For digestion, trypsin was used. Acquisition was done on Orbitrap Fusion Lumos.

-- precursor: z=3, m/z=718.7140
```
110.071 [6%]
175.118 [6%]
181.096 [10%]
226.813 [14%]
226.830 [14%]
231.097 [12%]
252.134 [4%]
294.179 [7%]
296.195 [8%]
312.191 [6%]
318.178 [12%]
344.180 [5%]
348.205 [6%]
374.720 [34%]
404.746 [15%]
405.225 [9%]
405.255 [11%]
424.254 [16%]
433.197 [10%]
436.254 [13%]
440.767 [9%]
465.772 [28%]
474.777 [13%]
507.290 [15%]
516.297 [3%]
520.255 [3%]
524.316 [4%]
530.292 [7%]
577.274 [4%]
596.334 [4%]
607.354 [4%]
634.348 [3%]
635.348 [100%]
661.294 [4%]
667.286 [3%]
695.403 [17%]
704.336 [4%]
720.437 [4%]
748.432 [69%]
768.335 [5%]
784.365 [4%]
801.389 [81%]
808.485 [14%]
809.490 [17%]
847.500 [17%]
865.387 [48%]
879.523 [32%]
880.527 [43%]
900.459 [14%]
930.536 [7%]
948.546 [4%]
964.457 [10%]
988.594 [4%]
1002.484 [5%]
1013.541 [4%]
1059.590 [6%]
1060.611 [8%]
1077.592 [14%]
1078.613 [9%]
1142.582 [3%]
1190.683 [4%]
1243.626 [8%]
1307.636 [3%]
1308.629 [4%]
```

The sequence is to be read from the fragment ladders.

The precursor has m/z 718.7140 and charge 3+, which gives a neutral mass of 2153.120 Da.

y ladder from the C-terminus, baseline water + proton = 19.018:
y1 175.118: +156.100 = R
y3 405.225: +230.107 = possibly E + T, or M + V (order not shown)
y4 520.255: +115.030 = D
y5 667.286: +147.031 = M(+15.99)
y6 768.335: +101.049 = T
y7 865.387: +97.052 = P
y8 964.457: +99.070 = V
y ion 1307.636: +343.179 = a gap, not read here
MH+ - last y ion: 846.49 = a gap, not read here

b series read N-terminus first; origin at a proton (1.007):
b1 436.254: +435.247 = M with the terminal +304.21
b2 507.290: +71.036 = A
b3 635.348: +128.058 = Q
b4 748.432: +113.084 = L/I
b5 847.500: +99.068 = V
b6 948.546: +101.046 = T
b7 1077.592: +129.046 = E
b8 1190.683: +113.091 = L/I

Result: [TMTpro]-MAQLVTELVPTM[Oxidation]D(230.107 Da)R, incomplete where a mass is shown. I and L are not distinguished.

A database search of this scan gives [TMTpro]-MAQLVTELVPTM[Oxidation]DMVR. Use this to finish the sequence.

The gap of 230.107 is MV, calculated 230.109.
Total: 2153.122 Da calculated, 2153.120 Da from the precursor.

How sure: very high, 98%
Explained peaks: 175.118: y1, 405.225: y3, 520.255: y4, 667.286: y5, 768.335: y6, 865.387: y7, 433.197: y7++, 964.457: y8, 1307.636: y11, 436.254: b1, 507.290: b2, 635.348: b3, 748.432: b4, 847.500: b5, 948.546: b6, 1077.592: b7, 1190.683: b8, 704.336: y6-CH4SO, 801.389: y7-CH4SO, 900.459: y8-CH4SO, 1013.541: y9-CH4SO, 1142.582: y10-CH4SO, 1243.626: y11-CH4SO, 930.536: b6-H2O, 607.354: a3, 720.437: a4, 344.180: int. TEL, 1308.629: y11 isotope